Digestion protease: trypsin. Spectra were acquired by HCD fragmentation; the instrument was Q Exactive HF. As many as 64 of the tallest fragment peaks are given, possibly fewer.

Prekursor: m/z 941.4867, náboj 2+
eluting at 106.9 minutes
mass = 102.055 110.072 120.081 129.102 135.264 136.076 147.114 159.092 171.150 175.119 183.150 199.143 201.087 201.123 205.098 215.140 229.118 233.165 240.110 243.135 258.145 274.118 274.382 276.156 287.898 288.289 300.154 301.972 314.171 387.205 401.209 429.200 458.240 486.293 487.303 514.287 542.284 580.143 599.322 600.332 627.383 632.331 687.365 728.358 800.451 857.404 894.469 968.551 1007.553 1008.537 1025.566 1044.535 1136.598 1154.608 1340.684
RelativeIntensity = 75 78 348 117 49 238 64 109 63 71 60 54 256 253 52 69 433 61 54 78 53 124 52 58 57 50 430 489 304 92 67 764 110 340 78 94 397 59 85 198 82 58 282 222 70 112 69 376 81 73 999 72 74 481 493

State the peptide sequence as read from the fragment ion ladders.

Precursor m/z 941.4867, charge 2+, neutral mass 1880.959 Da.

y-ion ladder, read starting at the C-terminus, from H2O plus a proton (19.018):
y1 147.114: +128.096 = K
y2 276.156: +129.042 = E
y4 486.293: +210.137 = tentatively L/I + P, order unknown
y5 600.332: +114.039 = N
y6 687.365: +87.033 = S
y7 800.451: +113.086 = L/I
y9 968.551: +168.100 = tentatively A + P, order unknown
y10 1025.566: +57.015 = G
y11 1154.608: +129.042 = E
y12 1340.684: +186.076 = W
What remains between the final y ion and the whole peptide (MH+)? 541.28 = an unassigned stretch

For the b series, read from the N-terminus and start from a proton (1.007):
b2 229.118: +228.111 = tentatively D + L/I, or E + V, or M + P, order unknown
b3 300.154: +71.036 = A
b4 429.200: +129.046 = E
b5 542.284: +113.084 = L/I
b6 728.358: +186.074 = W
b7 857.404: +129.046 = E

That gives (228.111 Da)AELWEG(168.100 Da)LSN(210.137 Da)EK; these steps do not settle the rest. Any L could be I.

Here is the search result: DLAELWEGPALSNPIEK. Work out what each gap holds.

- DL: calculated 228.111, observed 228.111
- PA: calculated 168.090, observed 168.100
- PI: calculated 210.137, observed 210.137
Whole peptide: calculated 1880.952 Da, measured 1880.959.

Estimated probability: 0.99
Ion assignments: Imm-E at 102.055, y1-18 at 129.102, y1 at 147.114, Imm-W at 159.092, int AE at 201.087, a2 at 201.123, int EL-28 at 215.140, b2 at 229.118, int EL at 243.135, y2-18 at 258.145, y2 at 276.156, b3 at 300.154, int LAE at 314.171, b4 at 429.200, y4 at 486.293, a5 at 514.287, b5 at 542.284, y5 at 600.332, y6 at 687.365, b6 at 728.358, y7 at 800.451, b7 at 857.404, y9 at 968.551, y10-18 at 1007.553, y10-17 at 1008.537, y10 at 1025.566, y11-18 at 1136.598, y11 at 1154.608, y12 at 1340.684